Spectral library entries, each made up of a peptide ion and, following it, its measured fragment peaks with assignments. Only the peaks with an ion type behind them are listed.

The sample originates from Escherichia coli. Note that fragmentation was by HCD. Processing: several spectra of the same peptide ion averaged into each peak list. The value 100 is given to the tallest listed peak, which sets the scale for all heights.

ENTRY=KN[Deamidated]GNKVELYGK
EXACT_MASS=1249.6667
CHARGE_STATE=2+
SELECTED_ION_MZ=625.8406
129.102 [100] [y(1)-H2O]
130.087 [23] [y(1)-NH3]
136.076 [97] [immonium Y]
147.113 [53] [y(1)]
186.124 [18] [y(2)-H2O]
204.135 [61] [y(2)]
244.129 [23] [b(2)]
367.199 [23] [y(3)]
480.286 [18] [y(4)]
561.793 [18] [y(10)^2+]
617.334 [33] [precursor-NH3^2+]
708.393 [12] [y(6)]
771.398 [13] [b(7)]
1007.555 [20] [y(9)]
1047.540 [16] [b(9)]
1122.581 [32] [y(10)]
Probability: 0.99